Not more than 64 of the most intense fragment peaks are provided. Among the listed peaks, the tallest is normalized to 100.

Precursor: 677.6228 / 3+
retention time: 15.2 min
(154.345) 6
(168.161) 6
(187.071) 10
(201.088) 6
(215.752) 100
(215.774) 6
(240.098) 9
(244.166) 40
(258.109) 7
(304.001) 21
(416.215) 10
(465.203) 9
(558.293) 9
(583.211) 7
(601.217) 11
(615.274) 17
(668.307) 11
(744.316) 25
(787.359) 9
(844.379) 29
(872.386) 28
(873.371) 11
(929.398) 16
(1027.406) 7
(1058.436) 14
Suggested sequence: AREEEEQGEEGGDGAAGDPK
Est. probability: 99%
Not ruled out: none
Precursor mass error: +0.2 ppm; Share of listed intensity explained: 48%; Protein: PDGFA associated protein 1 (PDAP1, A0AAA9TKV8); Order not fixed by the main ion series: A1-E5, Q7-G8, G12-G14, G17-D18, P19-K20
Peak identities:
(154.345) 6 ?
(168.161) 6 ?
(187.071) 10 int. GE
(201.088) 6 ?
(215.752) 100 ?
(215.774) 6 ?
(240.098) 9 int. EQ-H2O
(244.166) 40 y2
(258.109) 7 int. EQ
(304.001) 21 ?
(416.215) 10 y4
(465.203) 9 b8²⁺
(558.293) 9 y6
(583.211) 7 ?
(601.217) 11 ?
(615.274) 17 b5
(668.307) 11 ?
(744.316) 25 b6
(787.359) 9 y9
(844.379) 29 y10
(872.386) 28 ?
(873.371) 11 ?
(929.398) 16 b8
(1027.406) 7 ?
(1058.436) 14 b9

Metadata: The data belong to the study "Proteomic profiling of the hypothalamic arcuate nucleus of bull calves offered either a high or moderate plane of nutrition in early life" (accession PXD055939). Sampled organism(s): Bos taurus. Sample conditions: material: hypothalamic arcuate nucleus. The proteins had been digested by trypsin. The instrument was Q Exactive HF, and the fragmentation method was HCD.